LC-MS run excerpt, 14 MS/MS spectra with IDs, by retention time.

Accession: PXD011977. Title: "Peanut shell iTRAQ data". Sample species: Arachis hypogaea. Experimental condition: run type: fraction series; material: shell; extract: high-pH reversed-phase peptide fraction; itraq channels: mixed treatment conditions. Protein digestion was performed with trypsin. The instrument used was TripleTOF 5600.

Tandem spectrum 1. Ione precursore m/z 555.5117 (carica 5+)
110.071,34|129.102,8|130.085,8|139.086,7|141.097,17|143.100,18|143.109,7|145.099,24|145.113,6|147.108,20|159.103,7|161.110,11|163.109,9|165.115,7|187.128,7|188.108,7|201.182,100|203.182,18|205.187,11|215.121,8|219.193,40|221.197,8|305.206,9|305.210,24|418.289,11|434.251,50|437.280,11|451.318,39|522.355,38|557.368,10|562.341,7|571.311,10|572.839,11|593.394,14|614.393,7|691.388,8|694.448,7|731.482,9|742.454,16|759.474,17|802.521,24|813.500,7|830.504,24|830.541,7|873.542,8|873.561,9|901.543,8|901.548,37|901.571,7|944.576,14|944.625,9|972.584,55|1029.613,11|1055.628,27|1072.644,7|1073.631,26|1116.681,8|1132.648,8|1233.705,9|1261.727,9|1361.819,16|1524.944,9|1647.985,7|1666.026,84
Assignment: [iTRAQ8plex]-EHK[iTRAQ8plex]EEIEK[iTRAQ8plex]EEEK[iTRAQ8plex]
Estimated confidence: 90%
Mods: an iTRAQ 8-plex tag on the N-terminus, an iTRAQ 8-plex tag on K3, an iTRAQ 8-plex tag on K8 and an iTRAQ 8-plex tag on K12
Molecular formula: C93[13C]28H201N29[15N]4O39
Mass error: -12.9 ppm
Cleavages seen: 4 of 11
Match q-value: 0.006
Observed mass: 2772.522 Da
Peak identities: 451.318 -> y1+; 434.251 -> b1+; 571.311 -> b2+; 1132.648 -> b4+; 562.341 -> y2-H2O+; 691.388 -> y3-H2O+; 110.071 -> imm. H; 305.210 -> whole tag
Probably mixed in: [iTRAQ8plex]-LRGQAAATAAK[iTRAQ8plex] [z=3] - 522.355 -> y2+; 593.394 -> y3+; 759.474 -> b4+; 901.548 -> b6+; 972.584 -> b7+; 1073.631 -> b8+

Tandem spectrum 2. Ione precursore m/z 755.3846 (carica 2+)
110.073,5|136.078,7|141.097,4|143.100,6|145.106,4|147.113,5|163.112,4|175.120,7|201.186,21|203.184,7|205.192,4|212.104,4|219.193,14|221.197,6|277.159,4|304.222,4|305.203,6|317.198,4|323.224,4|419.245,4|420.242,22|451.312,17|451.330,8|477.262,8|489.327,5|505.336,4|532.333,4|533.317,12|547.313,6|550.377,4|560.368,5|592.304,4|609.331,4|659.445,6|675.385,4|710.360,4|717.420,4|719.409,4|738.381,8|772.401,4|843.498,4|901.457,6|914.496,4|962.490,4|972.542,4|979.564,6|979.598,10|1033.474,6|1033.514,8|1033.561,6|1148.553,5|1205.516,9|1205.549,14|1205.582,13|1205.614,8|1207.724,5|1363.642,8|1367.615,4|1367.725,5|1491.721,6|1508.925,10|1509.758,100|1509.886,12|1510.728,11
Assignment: [iTRAQ8plex]-GDNFYLYTGR
Estimated confidence: 90%
Mods: an iTRAQ 8-plex tag on the N-terminus
Molecular formula: C62[13C]7H100N17[15N]O20
Mass error: -1.3 ppm
Cleavages seen: 3 of 9
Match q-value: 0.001
Observed mass: 1508.755 Da
Peak identities: 175.120 -> y1+; 772.401 -> y6+; 1033.514 -> y8+; 477.262 -> b2+; 738.381 -> b4+; 901.457 -> y7-H2O+; 136.078 -> imm. Y

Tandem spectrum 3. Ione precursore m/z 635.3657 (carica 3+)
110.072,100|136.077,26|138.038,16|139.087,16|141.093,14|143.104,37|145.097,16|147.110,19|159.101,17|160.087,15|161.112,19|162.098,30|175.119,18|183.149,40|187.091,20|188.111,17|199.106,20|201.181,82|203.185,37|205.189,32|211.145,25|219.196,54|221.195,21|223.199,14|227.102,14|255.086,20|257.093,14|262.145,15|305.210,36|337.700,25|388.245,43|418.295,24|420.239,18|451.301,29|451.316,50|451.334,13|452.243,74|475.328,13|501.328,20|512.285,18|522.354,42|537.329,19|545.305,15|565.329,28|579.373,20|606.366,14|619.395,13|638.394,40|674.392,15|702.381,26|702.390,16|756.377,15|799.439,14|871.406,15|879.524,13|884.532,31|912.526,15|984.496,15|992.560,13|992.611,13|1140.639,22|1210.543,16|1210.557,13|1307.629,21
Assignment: [iTRAQ8plex]-M[Oxidation]IHPIIDELAK[iTRAQ8plex]
Estimated confidence: 99%
Mods: an iTRAQ 8-plex tag on the N-terminus, oxidation on M1 and an iTRAQ 8-plex tag on K11
Molecular formula: C72[13C]14H146N20[15N]2O23S
Mass error: -16.2 ppm
Cleavages seen: 8 of 10
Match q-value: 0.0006
Protein match: Thioredoxin domain-containing protein (Ahy_B08g092660, A0A444Y4E5)
Location: 114-124
Taxon: Arachis hypogaea
Observed mass: 1903.075 Da
Peak identities: 451.316 -> y1+; 522.354 -> y2+; 452.243 -> b1+; 565.329 -> b2+; 702.390 -> b3+; 799.439 -> b4+; 912.526 -> b5+; 1140.639 -> b7+; 638.394 -> b3-CH4SO+; 537.329 -> a2+; 674.392 -> a3+; 884.532 -> a5+; 110.072 -> imm. H; 305.210 -> whole tag

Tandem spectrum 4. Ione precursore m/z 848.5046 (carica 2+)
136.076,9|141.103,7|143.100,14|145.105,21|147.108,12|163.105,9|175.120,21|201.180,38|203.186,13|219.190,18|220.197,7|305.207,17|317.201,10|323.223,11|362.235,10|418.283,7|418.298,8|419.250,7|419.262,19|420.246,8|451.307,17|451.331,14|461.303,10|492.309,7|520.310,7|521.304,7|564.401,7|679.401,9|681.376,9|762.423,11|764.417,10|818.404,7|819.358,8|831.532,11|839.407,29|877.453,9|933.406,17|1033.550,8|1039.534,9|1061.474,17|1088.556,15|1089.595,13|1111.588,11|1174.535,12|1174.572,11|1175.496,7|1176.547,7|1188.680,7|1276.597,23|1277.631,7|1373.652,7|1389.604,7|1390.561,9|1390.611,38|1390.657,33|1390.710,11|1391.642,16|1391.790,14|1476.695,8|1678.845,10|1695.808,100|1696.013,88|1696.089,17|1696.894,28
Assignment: [iTRAQ8plex]-GVFAGEPAVIK[iTRAQ8plex]
Estimated confidence: 90%
Mods: an iTRAQ 8-plex tag on the N-terminus and an iTRAQ 8-plex tag on K11
Molecular formula: C65[13C]14H130N18[15N]2O20
Mass error: -13.8 ppm
Cleavages seen: 5 of 10
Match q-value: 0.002
Observed mass: 1694.995 Da
Peak identities: 564.401 -> y2+; 362.235 -> b1+; 461.303 -> b2+; 679.401 -> b4+; 1033.550 -> b8+; 1696.013 -> parent+

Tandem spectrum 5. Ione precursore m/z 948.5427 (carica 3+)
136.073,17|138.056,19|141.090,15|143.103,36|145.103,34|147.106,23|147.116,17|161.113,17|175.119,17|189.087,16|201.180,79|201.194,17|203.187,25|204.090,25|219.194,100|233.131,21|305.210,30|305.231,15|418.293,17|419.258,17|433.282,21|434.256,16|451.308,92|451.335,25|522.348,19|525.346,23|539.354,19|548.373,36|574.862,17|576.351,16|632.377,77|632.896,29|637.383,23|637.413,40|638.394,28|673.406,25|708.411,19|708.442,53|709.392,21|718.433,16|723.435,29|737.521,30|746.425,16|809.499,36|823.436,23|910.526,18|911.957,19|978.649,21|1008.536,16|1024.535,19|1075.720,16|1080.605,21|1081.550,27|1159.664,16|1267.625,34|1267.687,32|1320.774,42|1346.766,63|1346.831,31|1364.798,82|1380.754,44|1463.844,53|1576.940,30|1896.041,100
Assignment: [iTRAQ8plex]-K[iTRAQ8plex]GPSVADTVIGEGNTTAWK[iTRAQ8plex]
Estimated confidence: 99%
Mods: an iTRAQ 8-plex tag on the N-terminus, an iTRAQ 8-plex tag on K1 and an iTRAQ 8-plex tag on K19
Molecular formula: C105[13C]21H207N32[15N]3O38
Mass error: +3.7 ppm
Cleavages seen: 9 of 18
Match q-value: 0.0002
Observed mass: 2842.606 Da
Peak identities: 708.442 -> y3+; 910.526 -> y5+; 1380.754 -> y10+; 737.521 -> b1+; 539.354 -> b5++; 574.862 -> b6++; 632.377 -> b7++; 1364.798 -> b8+; 1463.844 -> b9+; 1576.940 -> b10+; 1346.766 -> b8-H2O+; 723.435 -> b9-H2O++; 305.210 -> whole tag

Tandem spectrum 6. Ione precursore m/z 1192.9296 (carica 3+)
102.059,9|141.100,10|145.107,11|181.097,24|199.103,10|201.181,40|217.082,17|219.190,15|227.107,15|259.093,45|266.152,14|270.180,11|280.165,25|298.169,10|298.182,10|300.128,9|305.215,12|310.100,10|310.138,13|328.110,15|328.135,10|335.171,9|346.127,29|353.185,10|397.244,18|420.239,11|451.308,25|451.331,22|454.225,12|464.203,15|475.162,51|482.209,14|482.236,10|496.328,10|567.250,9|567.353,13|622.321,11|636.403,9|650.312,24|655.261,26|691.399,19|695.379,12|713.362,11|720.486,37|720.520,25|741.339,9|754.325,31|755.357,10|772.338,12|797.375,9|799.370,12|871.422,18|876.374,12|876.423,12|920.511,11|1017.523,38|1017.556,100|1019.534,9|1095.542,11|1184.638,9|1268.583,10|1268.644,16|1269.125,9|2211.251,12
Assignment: [Acetyl]-SSEEPTVVVAPPASEPAPEPTTNTEPPQEDK[iTRAQ8plex]
Estimated confidence: 90%
Mods: acetylation on the N-terminus and an iTRAQ 8-plex tag on K31
Molecular formula: C147[13C]7H242N37[15N]O59
Mass error: +10.1 ppm
Cleavages seen: 8 of 30
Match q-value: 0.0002
Protein match: H15 domain-containing protein (Ahy_A02g008888, A0A445EFE6)
Location: 2-32
Taxon: Arachis hypogaea
Observed mass: 3575.767 Da
Peak identities: 695.379 -> y3+; 920.511 -> y5+; 1017.556 -> y6+; 1268.644 -> y21++; 217.082 -> b2+; 346.127 -> b3+; 475.162 -> b4+; 772.338 -> b7+; 328.110 -> b3-H2O+; 655.261 -> b6-H2O+; 754.325 -> b7-H2O+; 266.152 -> internal APP; 270.180 -> internal VVA; 353.185 -> internal PPAS; 397.244 -> internal PTVV; 567.353 -> internal PTVVVA; 305.215 -> whole tag

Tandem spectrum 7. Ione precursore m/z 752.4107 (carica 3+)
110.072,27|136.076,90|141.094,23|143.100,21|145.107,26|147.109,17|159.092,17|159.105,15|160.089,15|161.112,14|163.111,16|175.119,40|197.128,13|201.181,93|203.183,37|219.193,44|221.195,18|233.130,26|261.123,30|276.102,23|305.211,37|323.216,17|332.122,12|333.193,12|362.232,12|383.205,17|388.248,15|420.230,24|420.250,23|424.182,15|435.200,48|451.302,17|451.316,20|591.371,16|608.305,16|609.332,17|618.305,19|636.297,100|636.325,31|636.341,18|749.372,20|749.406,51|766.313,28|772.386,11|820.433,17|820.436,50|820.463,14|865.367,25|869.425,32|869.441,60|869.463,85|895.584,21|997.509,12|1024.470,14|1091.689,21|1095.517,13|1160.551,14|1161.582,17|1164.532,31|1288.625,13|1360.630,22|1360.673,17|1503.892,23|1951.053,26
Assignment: [iTRAQ8plex]-TGK[iTRAQ8plex]PVWLVSEDMER
Estimated confidence: 90%
Mods: an iTRAQ 8-plex tag on the N-terminus and an iTRAQ 8-plex tag on K3
Molecular formula: C86[13C]14H163N25[15N]2O29S
Mass error: -6.1 ppm
Cleavages seen: 6 of 13
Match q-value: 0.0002
Observed mass: 2254.210 Da
Peak identities: 175.119 -> y1+; 435.200 -> y3+; 766.313 -> y6+; 865.367 -> y7+; 1164.532 -> y9+; 1360.673 -> y11+; 895.584 -> b3+; 1091.689 -> b5+; 424.182 -> y7-H2O++; 159.092 -> imm. W; 305.211 -> whole tag

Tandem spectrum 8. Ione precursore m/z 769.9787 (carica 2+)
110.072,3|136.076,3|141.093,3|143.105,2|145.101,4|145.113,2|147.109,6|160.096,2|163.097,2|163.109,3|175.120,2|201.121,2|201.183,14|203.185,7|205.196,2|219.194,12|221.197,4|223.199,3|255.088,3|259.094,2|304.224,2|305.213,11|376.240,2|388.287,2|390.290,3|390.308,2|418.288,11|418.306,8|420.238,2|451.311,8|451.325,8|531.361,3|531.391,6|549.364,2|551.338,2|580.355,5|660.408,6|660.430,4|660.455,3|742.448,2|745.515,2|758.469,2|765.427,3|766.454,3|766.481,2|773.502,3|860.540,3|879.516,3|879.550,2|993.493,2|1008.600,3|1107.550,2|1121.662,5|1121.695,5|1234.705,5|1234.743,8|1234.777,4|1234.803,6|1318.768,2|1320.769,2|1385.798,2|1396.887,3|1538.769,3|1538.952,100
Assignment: [iTRAQ8plex]-ILELSVEK[iTRAQ8plex]
Estimated confidence: 90%
Mods: an iTRAQ 8-plex tag on the N-terminus and an iTRAQ 8-plex tag on K8
Molecular formula: C56[13C]14H123N15[15N]2O20
Mass error: -7.3 ppm
Cleavages seen: 7 of 7
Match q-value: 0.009
Observed mass: 1537.943 Da
Peak identities: 451.325 -> y1+; 580.355 -> y2+; 766.454 -> y4+; 879.550 -> y5+; 1008.600 -> y6+; 1121.662 -> y7+; 531.391 -> b2+; 660.430 -> b3+; 773.502 -> b4+; 860.540 -> b5+; 390.308 -> a1+; 745.515 -> a4+; 305.213 -> whole tag

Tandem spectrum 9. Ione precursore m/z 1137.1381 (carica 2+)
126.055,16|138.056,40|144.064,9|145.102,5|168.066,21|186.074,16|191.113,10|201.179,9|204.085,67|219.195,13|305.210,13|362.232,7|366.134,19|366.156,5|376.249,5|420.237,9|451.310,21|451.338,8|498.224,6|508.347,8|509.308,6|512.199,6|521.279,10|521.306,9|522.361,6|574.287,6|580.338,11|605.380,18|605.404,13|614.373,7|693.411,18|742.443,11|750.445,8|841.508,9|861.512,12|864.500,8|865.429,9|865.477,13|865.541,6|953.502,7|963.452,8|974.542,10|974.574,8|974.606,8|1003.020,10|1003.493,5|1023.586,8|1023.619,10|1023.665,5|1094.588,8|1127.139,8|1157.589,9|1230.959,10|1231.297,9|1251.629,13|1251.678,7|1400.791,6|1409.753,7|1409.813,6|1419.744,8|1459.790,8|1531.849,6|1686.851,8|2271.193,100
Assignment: [iTRAQ8plex]-GFAIGNGLTDPAIQYK[iTRAQ8plex]
Estimated confidence: 99%
Mods: an iTRAQ 8-plex tag on the N-terminus and an iTRAQ 8-plex tag on K16
Molecular formula: C90[13C]14H165N25[15N]2O29
Mass error: -2.7 ppm
Cleavages seen: 10 of 15
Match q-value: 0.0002
Observed mass: 2272.262 Da
Peak identities: 451.310 -> y1+; 614.373 -> y2+; 742.443 -> y3+; 1023.619 -> y6+; 1409.813 -> y10+; 362.232 -> b1+; 509.308 -> b2+; 580.338 -> b3+; 693.411 -> b4+; 750.445 -> b5+; 864.500 -> b6+; 1531.849 -> b13+

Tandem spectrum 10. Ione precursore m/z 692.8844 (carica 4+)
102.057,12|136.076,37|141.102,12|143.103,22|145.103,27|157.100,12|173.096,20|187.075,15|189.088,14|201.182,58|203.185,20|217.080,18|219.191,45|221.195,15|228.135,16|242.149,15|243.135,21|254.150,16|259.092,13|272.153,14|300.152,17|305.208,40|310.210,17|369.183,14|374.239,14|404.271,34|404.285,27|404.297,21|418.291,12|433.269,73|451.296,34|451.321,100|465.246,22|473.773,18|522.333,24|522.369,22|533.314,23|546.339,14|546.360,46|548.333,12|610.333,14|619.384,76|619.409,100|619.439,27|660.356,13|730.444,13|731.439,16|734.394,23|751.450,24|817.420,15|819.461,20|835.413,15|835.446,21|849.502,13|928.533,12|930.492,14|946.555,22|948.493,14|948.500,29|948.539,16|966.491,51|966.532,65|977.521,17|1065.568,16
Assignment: [iTRAQ8plex]-QLFGSEVATAGELSEVVQPAK[iTRAQ8plex]
Estimated confidence: 90%
Mods: an iTRAQ 8-plex tag on the N-terminus and an iTRAQ 8-plex tag on K21
Molecular formula: C109[13C]14H202N30[15N]2O39
Mass error: -4.8 ppm
Cleavages seen: 7 of 20
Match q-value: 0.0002
Observed mass: 2767.508 Da
Peak identities: 451.321 -> y1+; 522.369 -> y2+; 619.409 -> y3+; 310.210 -> y3++; 374.239 -> y4++; 433.269 -> b1+; 546.360 -> b2+; 966.532 -> b6+; 730.444 -> y4-NH3+; 819.461 -> b5-H2O+; 948.500 -> b6-H2O+; 102.057 -> imm. E

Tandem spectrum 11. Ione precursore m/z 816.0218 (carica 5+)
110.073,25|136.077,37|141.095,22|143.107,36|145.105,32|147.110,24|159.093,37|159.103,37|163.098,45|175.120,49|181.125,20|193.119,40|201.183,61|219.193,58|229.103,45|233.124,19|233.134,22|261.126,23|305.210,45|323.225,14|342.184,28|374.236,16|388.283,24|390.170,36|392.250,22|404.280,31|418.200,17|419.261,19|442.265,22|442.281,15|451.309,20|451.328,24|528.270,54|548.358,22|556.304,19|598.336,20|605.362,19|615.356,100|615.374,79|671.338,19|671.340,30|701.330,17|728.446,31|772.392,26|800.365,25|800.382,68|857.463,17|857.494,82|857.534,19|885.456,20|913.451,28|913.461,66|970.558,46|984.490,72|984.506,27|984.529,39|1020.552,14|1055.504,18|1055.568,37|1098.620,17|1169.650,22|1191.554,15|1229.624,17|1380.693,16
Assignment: [iTRAQ8plex]-HNDELAALETWDNGK[iTRAQ8plex]PYEQSAQIEIPMLVR
Estimated confidence: 90%
Mods: an iTRAQ 8-plex tag on the N-terminus and an iTRAQ 8-plex tag on K15
Molecular formula: C166[13C]14H283N47[15N]2O56S
Mass error: -5.1 ppm
Cleavages seen: 14 of 29
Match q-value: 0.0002
Observed mass: 4075.073 Da
Peak identities: 175.120 -> y1+; 615.356 -> y5+; 728.446 -> y6+; 857.494 -> y7+; 970.558 -> y8+; 1098.620 -> y9+; 1169.650 -> y10+; 442.265 -> b1+; 556.304 -> b2+; 671.340 -> b3+; 800.382 -> b4+; 913.461 -> b5+; 984.506 -> b6+; 528.270 -> b7++; 598.336 -> y5-NH3+; 1380.693 -> b10-H2O+; 342.184 -> internal IPM; 110.073 -> imm. H; 136.077 -> imm. Y; 159.093 -> imm. W; 305.210 -> whole tag

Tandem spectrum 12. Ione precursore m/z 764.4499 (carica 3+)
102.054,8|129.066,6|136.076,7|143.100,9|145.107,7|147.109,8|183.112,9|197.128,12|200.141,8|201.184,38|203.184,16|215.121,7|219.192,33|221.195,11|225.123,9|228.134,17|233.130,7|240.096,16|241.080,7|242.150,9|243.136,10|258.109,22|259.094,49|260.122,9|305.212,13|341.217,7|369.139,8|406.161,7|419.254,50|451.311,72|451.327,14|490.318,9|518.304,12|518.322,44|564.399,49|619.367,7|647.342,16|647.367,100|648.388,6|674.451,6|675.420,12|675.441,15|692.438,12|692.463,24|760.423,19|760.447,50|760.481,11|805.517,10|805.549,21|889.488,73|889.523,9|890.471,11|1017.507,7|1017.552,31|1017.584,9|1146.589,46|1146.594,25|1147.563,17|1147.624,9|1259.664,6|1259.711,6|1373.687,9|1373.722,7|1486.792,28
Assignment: [iTRAQ8plex]-NVELEQELNLLQLK[iTRAQ8plex]
Estimated confidence: 99%
Mods: an iTRAQ 8-plex tag on the N-terminus and an iTRAQ 8-plex tag on K14
Molecular formula: C88[13C]14H175N25[15N]2O31
Mass error: -3.4 ppm
Cleavages seen: 13 of 13
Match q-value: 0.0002
Observed mass: 2290.328 Da
Peak identities: 451.311 -> y1+; 564.399 -> y2+; 692.463 -> y3+; 805.549 -> y4+; 419.254 -> b1+; 518.322 -> b2+; 647.367 -> b3+; 760.447 -> b4+; 889.488 -> b5+; 1017.552 -> b6+; 1146.594 -> b7+; 1259.664 -> b8+; 1373.722 -> b9+; 1486.792 -> b10+; 674.451 -> y3-H2O+; 675.441 -> y3-NH3+; 619.367 -> a3+; 228.134 -> internal LN; 240.096 -> internal EQ-H2O; 242.150 -> internal LQ; 258.109 -> internal EQ; 341.217 -> internal LNL; 102.054 -> imm. E; 305.212 -> whole tag

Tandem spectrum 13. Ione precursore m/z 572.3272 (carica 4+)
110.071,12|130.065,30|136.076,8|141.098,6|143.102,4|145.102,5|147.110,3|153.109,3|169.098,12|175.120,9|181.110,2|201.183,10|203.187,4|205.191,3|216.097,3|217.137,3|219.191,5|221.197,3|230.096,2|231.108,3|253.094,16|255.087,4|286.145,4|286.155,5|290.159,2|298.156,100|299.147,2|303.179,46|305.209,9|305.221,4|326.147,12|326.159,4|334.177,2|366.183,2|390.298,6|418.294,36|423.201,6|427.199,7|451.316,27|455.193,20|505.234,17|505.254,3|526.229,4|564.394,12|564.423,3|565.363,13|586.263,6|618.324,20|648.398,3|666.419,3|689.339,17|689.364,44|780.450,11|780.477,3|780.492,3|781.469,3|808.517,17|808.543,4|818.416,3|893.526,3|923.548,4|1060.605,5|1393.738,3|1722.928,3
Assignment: [iTRAQ8plex]-IFTNLYGLHDPFLK[iTRAQ8plex]
Estimated confidence: 99%
Mods: an iTRAQ 8-plex tag on the N-terminus and an iTRAQ 8-plex tag on K14
Molecular formula: C96[13C]14H168N24[15N]2O26
Mass error: -10.3 ppm
Cleavages seen: 10 of 13
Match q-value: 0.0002
Protein match: NADH dehydrogenase [ubiquinone] flavoprotein 1, mitochondrial (DS421_19g659390, A0A6B9VDM5)
Location: 61-74
Taxon: Arachis hypogaea
Observed mass: 2285.280 Da
Peak identities: 451.316 -> y1+; 564.394 -> y2+; 808.517 -> y4+; 923.548 -> y5+; 1060.605 -> y6+; 418.294 -> b1+; 565.363 -> b2+; 666.419 -> b3+; 780.450 -> b4+; 893.526 -> b5+; 1722.928 -> b12+; 648.398 -> b3-H2O+; 390.298 -> a1+; 334.177 -> internal LYG; 110.071 -> imm. H; 136.076 -> imm. Y; 305.209 -> whole tag

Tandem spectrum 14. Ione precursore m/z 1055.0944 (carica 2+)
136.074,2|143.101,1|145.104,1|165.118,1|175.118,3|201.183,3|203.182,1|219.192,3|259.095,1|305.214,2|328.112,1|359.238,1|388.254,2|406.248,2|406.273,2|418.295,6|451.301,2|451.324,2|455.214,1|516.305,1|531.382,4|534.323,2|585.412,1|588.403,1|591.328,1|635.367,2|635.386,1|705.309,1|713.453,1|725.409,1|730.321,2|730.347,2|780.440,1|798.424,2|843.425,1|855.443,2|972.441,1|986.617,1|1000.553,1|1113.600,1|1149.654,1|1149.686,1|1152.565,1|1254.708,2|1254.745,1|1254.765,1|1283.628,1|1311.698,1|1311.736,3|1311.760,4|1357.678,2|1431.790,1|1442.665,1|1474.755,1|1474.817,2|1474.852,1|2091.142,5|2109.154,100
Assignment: [iTRAQ8plex]-TQTYGPAEMIQILAIR
Estimated confidence: 90%
Mods: an iTRAQ 8-plex tag on the N-terminus
Molecular formula: C87[13C]7H157N24[15N]O27S
Mass error: +6.4 ppm
Cleavages seen: 10 of 15
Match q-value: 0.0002
Observed mass: 2108.174 Da
Peak identities: 175.118 -> y1+; 359.238 -> y3+; 585.412 -> y5+; 713.453 -> y6+; 1254.708 -> y11+; 1311.736 -> y12+; 1474.817 -> y13+; 534.323 -> b2+; 635.367 -> b3+; 798.424 -> b4+; 855.443 -> b5+; 1152.565 -> b8+; 1283.628 -> b9+; 516.305 -> b2-H2O+; 2109.154 -> parent+; 136.074 -> imm. Y